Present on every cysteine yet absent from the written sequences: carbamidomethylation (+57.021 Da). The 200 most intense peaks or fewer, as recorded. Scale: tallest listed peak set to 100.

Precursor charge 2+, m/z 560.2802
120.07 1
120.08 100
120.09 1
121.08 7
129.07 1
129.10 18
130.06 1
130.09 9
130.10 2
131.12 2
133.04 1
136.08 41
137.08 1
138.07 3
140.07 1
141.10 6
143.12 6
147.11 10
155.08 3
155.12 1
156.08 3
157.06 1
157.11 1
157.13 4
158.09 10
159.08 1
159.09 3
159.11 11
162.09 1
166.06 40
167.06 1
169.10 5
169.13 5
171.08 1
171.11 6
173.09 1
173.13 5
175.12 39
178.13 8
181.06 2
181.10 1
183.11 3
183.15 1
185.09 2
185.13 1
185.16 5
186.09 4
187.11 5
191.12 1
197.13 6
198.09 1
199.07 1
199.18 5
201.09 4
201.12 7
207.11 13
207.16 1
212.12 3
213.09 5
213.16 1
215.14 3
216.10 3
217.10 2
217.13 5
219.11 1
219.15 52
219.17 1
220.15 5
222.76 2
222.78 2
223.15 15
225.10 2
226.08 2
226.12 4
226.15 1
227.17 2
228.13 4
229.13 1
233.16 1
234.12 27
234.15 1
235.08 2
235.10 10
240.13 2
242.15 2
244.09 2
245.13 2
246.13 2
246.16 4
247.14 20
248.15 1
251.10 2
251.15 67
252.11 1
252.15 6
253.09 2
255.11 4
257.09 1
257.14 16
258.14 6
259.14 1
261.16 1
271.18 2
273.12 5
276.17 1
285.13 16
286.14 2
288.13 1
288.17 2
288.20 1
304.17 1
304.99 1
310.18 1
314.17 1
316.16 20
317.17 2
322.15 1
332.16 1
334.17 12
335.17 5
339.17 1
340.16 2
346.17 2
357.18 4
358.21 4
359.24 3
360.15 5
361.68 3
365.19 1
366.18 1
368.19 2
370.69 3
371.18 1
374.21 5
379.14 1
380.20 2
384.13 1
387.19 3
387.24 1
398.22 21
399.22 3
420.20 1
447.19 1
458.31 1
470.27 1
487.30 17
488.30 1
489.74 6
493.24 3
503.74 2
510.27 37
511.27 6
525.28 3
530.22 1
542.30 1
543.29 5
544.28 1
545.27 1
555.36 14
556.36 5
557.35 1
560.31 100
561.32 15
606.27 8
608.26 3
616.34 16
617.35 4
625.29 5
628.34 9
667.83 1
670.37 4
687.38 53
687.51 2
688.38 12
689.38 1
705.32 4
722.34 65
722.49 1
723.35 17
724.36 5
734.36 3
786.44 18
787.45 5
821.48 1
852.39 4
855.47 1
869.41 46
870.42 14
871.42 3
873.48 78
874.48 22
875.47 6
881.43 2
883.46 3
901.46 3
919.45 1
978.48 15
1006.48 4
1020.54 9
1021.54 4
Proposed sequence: IHFPDFSTR
Probability correct: 99%
Modified residues: none; Chemical formula: C52H74N14O14; Calculated monoisotopic mass: 1118.5509 Da; Precursor error: -4.5 ppm; Share of listed intensity explained: 32%; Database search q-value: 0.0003; Source protein: Polycomb protein EED (Eed, Q921E6); Protein positions: 294-302; Taxon: Mus musculus
Fragment assignments: 120.08: F immonium; 251.15: b2; 722.34: y6; 869.41: y7; 175.12: y1; 510.27: y4; 398.22: b3; 723.35: y6+i; 223.15: a2; 870.42: y7+i; 158.09: y1-17; 121.08: F immonium+i; 511.27: y4+i; 252.15: b2+i; 625.29: y5; 360.15: int(FPD); 852.39: y7-17; 705.32: y6-17; 361.68: y6^2; 399.22: b3+i; 493.24: y4-17; 871.42: y7+2i; 608.26: y5-17; 380.20: b3-18; 503.74: y8^2; 346.17: y3-17; 157.11: y1-18; 259.14: y2-17; 276.17: y2; 447.19: int(PDFS)
Probably co-isolated: VFSVAELQAR [z=2] - 246.16: y2; 247.14: b2; 334.17: b3; 374.21: y3; 487.30: y4; 616.34: y5; 687.38: y6; 786.44: y7; 873.48: y8; 1020.54: y9

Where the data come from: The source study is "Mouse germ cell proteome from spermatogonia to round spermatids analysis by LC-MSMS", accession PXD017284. The sample derives from Mus musculus. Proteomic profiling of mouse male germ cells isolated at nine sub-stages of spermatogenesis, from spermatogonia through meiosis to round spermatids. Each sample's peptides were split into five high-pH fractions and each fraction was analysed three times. Sample details: material: male germ cells; fraction: fraction 4. Cleaved with trypsin. Acquisition details: instrument Q Exactive HF, fragmentation HCD.